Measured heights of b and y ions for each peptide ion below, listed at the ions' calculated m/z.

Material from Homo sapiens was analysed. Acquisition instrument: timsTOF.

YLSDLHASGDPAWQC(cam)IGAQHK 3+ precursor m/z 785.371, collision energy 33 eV
> 471.235 100 = y8++,
> 479.214 57 = b4,
> 483.267 69 = y4,
> 530.241 31 = b10++,
> 540.289 40 = y5,
> 564.274 67 = y9++,
> 578.767 62 = b11++,
> 592.298 41 = b5,
> 614.286 45 = b12++,
> 648.319 64 = y11++,
> 653.373 50 = y6,
> 707.325 83 = b13++,
> 729.357 35 = b6,
> 771.355 87 = b14++,
> 777.860 80 = y14++,
> 800.394 60 = b7,
> 813.378 61 = y15++,
> 813.404 45 = y7,
> 851.370 39 = b15++,
> 881.908 28 = y16++,
> 907.912 50 = b16++,
> 936.423 96 = b17++,
> 938.450 55 = y17++,
> 941.462 35 = y8,
> 944.447 33 = b9,
> 995.963 56 = y18++,
> 1059.474 48 = b10,
> 1104.500 67 = b20++,
> 1127.542 28 = y9,
> 1156.527 25 = b11,
> 1227.564 24 = b12,
> 1413.643 48 = b13

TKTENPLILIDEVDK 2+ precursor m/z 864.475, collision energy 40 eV
> 230.150 92 = b2,
> 262.140 58 = y2,
> 331.198 100 = b3,
> 361.208 61 = y3,
> 460.240 80 = b4,
> 490.251 44 = y4,
> 574.283 58 = b5,
> 605.278 65 = y5,
> 671.336 50 = b6,
> 718.362 30 = y6,
> 784.420 17 = b7,
> 831.446 68 = y7,
> 897.504 34 = b8,
> 944.530 42 = y8,
> 1010.588 16 = b9,
> 1057.614 27 = y9,
> 1123.672 28 = b10,
> 1154.667 24 = y10,
> 1238.699 32 = b11,
> 1268.710 21 = y11,
> 1367.742 22 = b12,
> 1397.752 41 = y12,
> 1466.810 20 = b13,
> 1498.800 37 = y13

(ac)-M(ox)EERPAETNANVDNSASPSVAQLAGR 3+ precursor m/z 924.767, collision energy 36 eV
> 303.178 31 = y3,
> 319.096 46 = b2,
> 416.262 100 = y4,
> 448.138 57 = b3,
> 449.759 97 = y9++,
> 451.190 46 = b7++,
> 493.275 81 = y10++,
> 528.793 32 = y11++,
> 544.320 43 = y5,
> 558.735 72 = b9++,
> 594.253 65 = b10++,
> 604.240 58 = b4,
> 615.357 53 = y6,
> 629.331 61 = y13++,
> 651.275 74 = b11++,
> 686.844 69 = y14++,
> 700.809 59 = b12++,
> 701.292 36 = b5,
> 714.426 38 = y7,
> 758.323 53 = b13++,
> 772.329 25 = b6,
> 793.400 41 = y16++,
> 801.458 19 = y8,
> 815.344 51 = b14++,
> 858.860 59 = b15++,
> 885.940 45 = y18++,
> 894.379 48 = b16++,
> 898.510 64 = y9,
> 901.372 39 = b7,
> 936.464 39 = y19++,
> 937.895 77 = b17++,
> 985.543 38 = y10,
> 1002.420 46 = b8,
> 1029.937 79 = b19++,
> 1056.580 38 = y11,
> 1085.030 60 = y22++,
> 1116.463 22 = b9,
> 1143.612 28 = y12,
> 1179.019 72 = b22++,
> 1187.500 26 = b10,
> 1227.602 21 = y24++,
> 1235.561 54 = b23++,
> 1257.655 29 = y13,
> 1271.080 59 = b24++,
> 1292.123 13 = y25++,
> 1301.543 74 = b11,
> 1372.682 25 = y14,
> 1400.611 21 = b12